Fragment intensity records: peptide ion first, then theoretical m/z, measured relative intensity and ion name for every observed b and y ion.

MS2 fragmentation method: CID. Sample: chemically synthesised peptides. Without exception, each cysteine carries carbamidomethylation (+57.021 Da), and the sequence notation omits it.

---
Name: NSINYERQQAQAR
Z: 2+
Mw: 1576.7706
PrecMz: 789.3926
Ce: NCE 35
masses: [246.156,315.166,374.215,429.209,439.212,445.252,493.760,503.241,567.270,573.310,575.292,592.273,602.789,632.313,666.818,688.855,701.369,702.337,721.315,732.371,857.470,877.416,986.513,1005.475,1133.533,1204.571,1332.629,1376.703,1403.666]
heights: [6,16,10,100,1,22,3,3,4,28,18,6,4,12,4,21,61,16,4,16,18,25,3,15,42,33,18,10,39]
label: ["y2","b3","y3","b4","b7++","y4","y8++","b8++","b9++","y5","y9++","b5","b10++","y10++","b11++","y11++","y6","b12++","b6","y12++","y7","b7","y8","b8","b9","b10","b11","y11","b12"]

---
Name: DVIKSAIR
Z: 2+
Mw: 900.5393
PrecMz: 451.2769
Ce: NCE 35
masses: [175.119,215.103,272.160,288.203,328.187,344.229,359.240,364.221,393.763,446.272,543.314,574.367,614.351,687.451,727.435]
heights: [14,40,2,21,10,75,14,3,48,92,6,100,2,44,3]
label: ["y1","b2","b5++","y2","b3","y6++","y3","b7++","y7++","y4","b5","y5","b6","y6","b7"]

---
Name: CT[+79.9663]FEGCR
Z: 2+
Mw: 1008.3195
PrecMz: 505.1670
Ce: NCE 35
masses: [175.119,335.150,342.052,392.171,425.152,489.120,521.214,618.163,668.282,675.184,835.215,849.296]
heights: [14,10,17,100,3,11,77,21,53,1,2,4]
label: ["y1","y2","b2","y3","y6++","b3","y4","b4","y5","b5","b6","y6"]

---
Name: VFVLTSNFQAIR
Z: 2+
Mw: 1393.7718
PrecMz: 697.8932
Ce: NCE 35
masses: [247.144,288.203,346.213,359.240,459.297,468.749,487.299,560.344,574.825,634.367,647.376,648.359,748.410,761.419,835.442,908.488,936.490,1036.546,1049.574,1107.583,1148.642,1220.667]
heights: [21,12,33,33,25,12,29,21,42,33,12,8,29,12,75,17,100,29,58,21,21,71]
label: ["b2","y2","b3","y3","b4","y8++","y4","b5","y10++","y5","b6","y11++","y6","b7","y7","b8","y8","b9","y9","b10","y10","b11"]

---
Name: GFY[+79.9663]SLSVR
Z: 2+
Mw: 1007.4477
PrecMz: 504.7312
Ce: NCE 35
masses: [175.119,205.097,274.187,361.219,402.686,448.127,474.303,476.220,535.159,561.336,648.243,735.275,804.365,834.343]
heights: [7,14,10,48,2,41,16,16,9,44,7,3,100,4]
label: ["y1","b2","y2","y3","y6++","b3","y4","y7++","b4","y5","b5","b6","y6","b7"]

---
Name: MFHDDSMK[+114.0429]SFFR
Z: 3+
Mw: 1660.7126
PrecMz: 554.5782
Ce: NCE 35
masses: [175.119,235.132,279.116,322.187,323.618,367.134,399.716,416.175,432.654,465.237,469.256,508.753,531.202,556.288,566.266,597.239,623.780,646.229,670.774,692.309,733.261,744.308,765.843,798.426,864.302,929.466]
heights: [14,7,13,27,5,2,96,16,3,26,60,79,25,3,11,21,19,50,11,100,24,9,39,31,42,2]
label: ["y1","y3++","b2","y2","b5++","b6++","y5++","b3","b7++","y6++","y3","y7++","b4","y4","y8++","b9++","y9++","b5","b10++","y10++","b6","b11++","y11++","y5","b7","y6"]

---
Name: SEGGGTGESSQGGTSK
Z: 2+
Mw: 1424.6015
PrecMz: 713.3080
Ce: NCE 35
masses: [217.082,234.145,274.103,331.125,335.193,376.183,388.146,392.214,440.704,449.235,469.215,489.194,519.739,546.215,548.249,576.760,577.294,605.271,664.326,669.792,675.258,751.358,762.290,849.322,880.401,937.422,977.381,1034.402,1038.470,1091.424,1095.491,1152.513,1192.471,1209.534,1279.503]
heights: [4,6,4,7,9,2,4,10,2,34,3,9,5,5,9,16,30,100,51,16,28,76,6,2,24,79,9,5,22,3,19,12,9,20,7]
label: ["b2","y2","b3","b4","y3","y8++","b5","y4","y9++","y5","y10++","b6","y11++","b7","y12++","y13++","y6","y14++","y7","y15++","b8","y8","b9","b10","y9","y10","b11","b12","y11","b13","y12","y13","b14","y14","b15"]